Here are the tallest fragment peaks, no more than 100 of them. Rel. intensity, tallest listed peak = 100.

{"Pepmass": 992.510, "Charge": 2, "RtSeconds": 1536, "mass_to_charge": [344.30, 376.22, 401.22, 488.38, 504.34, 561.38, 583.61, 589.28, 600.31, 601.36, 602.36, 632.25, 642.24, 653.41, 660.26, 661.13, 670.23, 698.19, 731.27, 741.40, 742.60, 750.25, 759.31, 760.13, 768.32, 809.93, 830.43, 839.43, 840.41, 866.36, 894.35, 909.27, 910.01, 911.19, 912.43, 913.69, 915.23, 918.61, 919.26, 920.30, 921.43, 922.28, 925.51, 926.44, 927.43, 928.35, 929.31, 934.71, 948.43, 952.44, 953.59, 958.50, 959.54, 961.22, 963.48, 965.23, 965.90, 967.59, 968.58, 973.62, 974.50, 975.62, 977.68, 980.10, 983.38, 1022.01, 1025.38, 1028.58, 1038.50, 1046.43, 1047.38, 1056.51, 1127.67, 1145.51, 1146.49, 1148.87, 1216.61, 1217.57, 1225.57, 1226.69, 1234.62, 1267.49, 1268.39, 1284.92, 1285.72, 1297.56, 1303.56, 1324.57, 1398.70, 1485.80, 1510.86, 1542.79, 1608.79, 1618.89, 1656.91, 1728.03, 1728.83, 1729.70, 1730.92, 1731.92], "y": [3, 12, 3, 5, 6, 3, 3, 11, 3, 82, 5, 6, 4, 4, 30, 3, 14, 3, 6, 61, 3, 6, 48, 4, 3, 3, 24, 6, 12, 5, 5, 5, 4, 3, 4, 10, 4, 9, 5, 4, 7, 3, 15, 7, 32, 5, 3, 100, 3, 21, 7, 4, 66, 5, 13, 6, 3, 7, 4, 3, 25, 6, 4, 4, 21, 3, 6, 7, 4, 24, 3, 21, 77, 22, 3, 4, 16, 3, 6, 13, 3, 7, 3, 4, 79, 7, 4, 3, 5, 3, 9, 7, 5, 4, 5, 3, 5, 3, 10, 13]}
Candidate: [+229.1629]-NGSTAVAESVAS[+79.9663]PQK[+229.1629]
ID confidence: near certain
Molecular formula: C75[13C]8H141N20[15N]2O31P
Backbone bonds with an ion: 14 of 14
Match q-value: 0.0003
Source protein: TP53-binding protein 1 (TP53BP1, Q12888)
Position in protein: 1017-1031
Order not fixed by the main ion series: none
Fragment matches:
376.22 → y1
504.34 → y2
601.36 → y3
768.32 → y4
839.43 → y5
1225.57 → y9
1324.57 → y10
344.30 → b1
401.22 → b2
488.38 → b3
589.28 → b4
660.26 → b5
759.31 → b6
830.43 → b7
959.54 → b8
1046.43 → b9
1145.51 → b10
1216.61 → b11
1608.79 → b14
670.23 → y4-H3PO4
750.25 → y4-H2O
840.41 → y6-H3PO4
921.43 → y6-NH3
927.43 → y7-H3PO4
1056.51 → y8-H3PO4
1127.67 → y9-H3PO4
1226.69 → y10-H3PO4
1398.70 → y12-H3PO4
1485.80 → y13-H3PO4
1542.79 → y14-H3PO4
642.24 → b5-H2O
1028.58 → b9-H2O
1285.72 → b12-H3PO4
1510.86 → b14-H3PO4
561.38 → a4
632.25 → a5
741.40 → y5-H3PO4 or b6-H2O
983.38 → precursor-H2O++
602.36 → y3 isotope
661.13 → b5 isotope
760.13 → b6 isotope
922.28 → y6-NH3 isotope
928.35 → y7-H3PO4 isotope
1047.38 → b9 isotope
1146.49 → b10 isotope
1217.57 → b11 isotope

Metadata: Species of origin: Homo sapiens. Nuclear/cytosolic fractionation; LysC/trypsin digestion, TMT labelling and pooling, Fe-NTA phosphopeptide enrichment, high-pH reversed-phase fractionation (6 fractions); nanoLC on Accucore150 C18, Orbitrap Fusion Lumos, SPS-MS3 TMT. Experimental condition: strain: HEK293T; material: cells; extract: phosphopeptide enrichment (Fe-NTA); fraction: 5. Protease used: trypsin. Precursors were fragmented using CID; instrument: Orbitrap Fusion Lumos. Fragment tolerance: 0.5 m/z.